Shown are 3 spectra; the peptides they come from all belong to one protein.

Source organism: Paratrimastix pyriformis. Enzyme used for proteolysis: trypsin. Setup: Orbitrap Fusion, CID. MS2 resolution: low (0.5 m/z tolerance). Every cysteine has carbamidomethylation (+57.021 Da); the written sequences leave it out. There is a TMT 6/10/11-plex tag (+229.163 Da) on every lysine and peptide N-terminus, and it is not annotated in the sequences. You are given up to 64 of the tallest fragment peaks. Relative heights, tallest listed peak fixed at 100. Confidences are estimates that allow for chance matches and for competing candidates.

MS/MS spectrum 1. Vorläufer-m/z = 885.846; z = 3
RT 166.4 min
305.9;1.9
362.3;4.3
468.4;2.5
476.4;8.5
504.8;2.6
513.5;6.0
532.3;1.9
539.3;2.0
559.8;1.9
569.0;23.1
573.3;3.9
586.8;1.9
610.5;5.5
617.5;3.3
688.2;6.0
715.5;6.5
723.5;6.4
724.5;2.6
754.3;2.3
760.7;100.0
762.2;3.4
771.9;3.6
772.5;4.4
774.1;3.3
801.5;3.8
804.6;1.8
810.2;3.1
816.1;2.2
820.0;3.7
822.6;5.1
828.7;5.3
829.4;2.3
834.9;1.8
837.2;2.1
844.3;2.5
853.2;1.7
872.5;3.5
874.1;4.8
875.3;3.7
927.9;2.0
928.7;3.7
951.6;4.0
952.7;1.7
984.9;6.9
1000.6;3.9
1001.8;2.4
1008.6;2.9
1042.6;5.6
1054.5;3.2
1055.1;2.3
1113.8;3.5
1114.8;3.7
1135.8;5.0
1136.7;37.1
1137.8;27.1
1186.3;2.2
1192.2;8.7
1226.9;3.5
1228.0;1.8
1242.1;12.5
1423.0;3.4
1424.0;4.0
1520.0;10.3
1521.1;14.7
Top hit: THAAIVEGQPPVLLQALDWLVR
Match confidence: almost certain, 99%
Not ruled out: -
Fragment ions: 362.3 [b5^2] | 468.4 [b2] | 476.4 [b7^2] | 539.3 [b3] | 569.0 [b9^2] | 573.3 [y4] | 610.5 [b4] | 617.5 [b10^2] | 715.5 [b12^2] | 723.5 [b5] | 724.5 [b5 13C] | 760.7 [y13^2] | 801.5 [y6] | 822.6 [b6] | 828.7 [b14^2] | 872.5 [y7] | 951.6 [b7] | 952.7 [b7 13C] | 984.9 [b17^2] | 1000.6 [y8] | 1001.8 [y8 13C] | 1008.6 [b8] | 1113.8 [y9] | 1136.7 [b9] | 1137.8 [b9 13C] | 1226.9 [y10] | 1228.0 [y10 13C] | 1423.0 [y12] | 1520.0 [y13]

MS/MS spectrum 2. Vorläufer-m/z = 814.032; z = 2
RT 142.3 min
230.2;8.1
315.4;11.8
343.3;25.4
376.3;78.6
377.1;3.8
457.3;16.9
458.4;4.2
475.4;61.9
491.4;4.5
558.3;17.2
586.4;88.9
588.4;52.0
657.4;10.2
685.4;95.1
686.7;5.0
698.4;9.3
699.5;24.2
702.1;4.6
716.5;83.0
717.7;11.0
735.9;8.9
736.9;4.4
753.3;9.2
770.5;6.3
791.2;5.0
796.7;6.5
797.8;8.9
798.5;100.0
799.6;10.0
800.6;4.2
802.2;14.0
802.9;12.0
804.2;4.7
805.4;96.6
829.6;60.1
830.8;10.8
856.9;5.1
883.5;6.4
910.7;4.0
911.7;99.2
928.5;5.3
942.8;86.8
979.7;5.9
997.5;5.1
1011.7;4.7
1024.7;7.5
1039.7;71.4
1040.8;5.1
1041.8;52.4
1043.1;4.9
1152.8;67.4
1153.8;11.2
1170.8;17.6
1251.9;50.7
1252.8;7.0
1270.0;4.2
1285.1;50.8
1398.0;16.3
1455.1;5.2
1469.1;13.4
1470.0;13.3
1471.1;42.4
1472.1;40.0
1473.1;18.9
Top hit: LNEVLIQIVK
Match confidence: almost certain, 99%
Not ruled out: -
Fragment ions: 315.4 [a1] | 343.3 [b1] | 376.3 [y1] | 457.3 [b2] | 475.4 [y2] | 558.3 [a3] | 586.4 [b3] | 588.4 [y3] | 657.4 [a4] | 685.4 [b4] | 698.4 [y4-H2O] | 699.5 [y4-NH3] | 716.5 [y4] | 770.5 [a5] | 798.5 [b5] | 799.6 [b5 13C] | 805.4 [precursor-H2O^2] | 829.6 [y5] | 911.7 [b6] | 942.8 [y6] | 1011.7 [a7] | 1024.7 [y7-NH3] | 1039.7 [b7] | 1040.8 [b7 13C] | 1041.8 [y7] | 1152.8 [b8] | 1153.8 [b8 13C] | 1170.8 [y8] | 1251.9 [b9] | 1252.8 [b9 13C] | 1285.1 [y9]

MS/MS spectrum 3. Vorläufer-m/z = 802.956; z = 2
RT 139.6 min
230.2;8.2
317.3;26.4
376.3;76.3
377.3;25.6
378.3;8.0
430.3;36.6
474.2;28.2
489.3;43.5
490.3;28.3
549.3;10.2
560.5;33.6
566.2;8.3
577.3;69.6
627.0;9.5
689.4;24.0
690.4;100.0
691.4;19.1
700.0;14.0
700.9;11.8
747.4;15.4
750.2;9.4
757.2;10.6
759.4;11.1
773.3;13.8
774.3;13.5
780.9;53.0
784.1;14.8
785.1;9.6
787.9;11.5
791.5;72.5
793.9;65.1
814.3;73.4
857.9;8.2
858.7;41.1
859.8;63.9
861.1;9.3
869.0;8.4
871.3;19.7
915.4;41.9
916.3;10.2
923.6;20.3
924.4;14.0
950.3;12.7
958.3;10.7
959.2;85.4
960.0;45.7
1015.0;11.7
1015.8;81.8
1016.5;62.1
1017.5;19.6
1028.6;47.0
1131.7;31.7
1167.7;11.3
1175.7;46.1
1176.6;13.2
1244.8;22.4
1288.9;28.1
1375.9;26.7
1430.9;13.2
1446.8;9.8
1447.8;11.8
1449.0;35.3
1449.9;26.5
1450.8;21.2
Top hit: SLFLTPNELWR
Match confidence: almost certain, 99%
Not ruled out: -
Fragment ions: 317.3 [b1] | 430.3 [b2] | 474.2 [y3] | 549.3 [a3] | 577.3 [b3] | 690.4 [b4] | 691.4 [b4 13C] | 773.3 [b5-H2O] | 791.5 [b5] | 793.9 [precursor-H2O^2] | 814.3 [y6] | 915.4 [y7] | 916.3 [y7 13C] | 1028.6 [y8] | 1131.7 [b8] | 1175.7 [y9] | 1176.6 [y9 13C] | 1244.8 [b9] | 1288.9 [y10] | 1430.9 [b10]

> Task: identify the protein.
Ribosomal protein L19 (PAPYR_10548, A0ABQ8U7J0).